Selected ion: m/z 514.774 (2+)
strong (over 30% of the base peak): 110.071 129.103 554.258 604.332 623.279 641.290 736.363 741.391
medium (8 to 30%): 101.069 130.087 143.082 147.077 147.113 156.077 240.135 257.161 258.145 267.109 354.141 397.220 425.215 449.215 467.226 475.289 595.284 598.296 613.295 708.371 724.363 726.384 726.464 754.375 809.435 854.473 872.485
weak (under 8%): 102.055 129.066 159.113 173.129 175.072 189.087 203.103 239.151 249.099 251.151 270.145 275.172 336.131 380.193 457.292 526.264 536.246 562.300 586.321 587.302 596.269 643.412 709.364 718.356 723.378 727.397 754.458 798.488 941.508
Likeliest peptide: SSLHESIQK (0.99)
Modifications: none | Chemical formula: C43H73N13O16 | Monoisotopic mass: 1027.5298 Da | Bonds covered: 8 of 8 | Protein match: Plasma membrane calcium-transporting ATPase 4 (ATP2B4, P23634) | Position in protein: 1148-1156 | Species: Homo sapiens
Fragment assignments:
147.113: y1 +K
275.172: y2 +Q
475.289: y4 +SI
604.332: y5 +E
741.391: y6 +H
854.473: y7 +L
941.508: y8 +S
175.072: b2 +SS
425.215: b4 +LH
554.258: b5 +E
641.290: b6 +S
754.375: b7 +I
129.103: y1-H2O
130.087: y1-NH3
257.161: y2-H2O
258.145: y2-NH3
586.321: y5-H2O
587.302: y5-NH3
723.378: y6-H2O
724.363: y6-NH3
270.145: b3-H2O
536.246: b5-H2O
623.279: b6-H2O
736.363: b7-H2O
147.077: a2
397.220: a4
526.264: a5
613.295: a6
726.384: a7
249.099: int(HE-H2O)
251.151: int(LH)
267.109: int(HE)
336.131: int(HES-H2O)
354.141: int(HES)
380.193: int(LHE)
467.226: int(SLHE)
102.055: imm E
110.071: imm H

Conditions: Organism of origin: Homo sapiens. The experiment did not involve protease digestion of the sample. Note that the instrument was Orbitrap Fusion.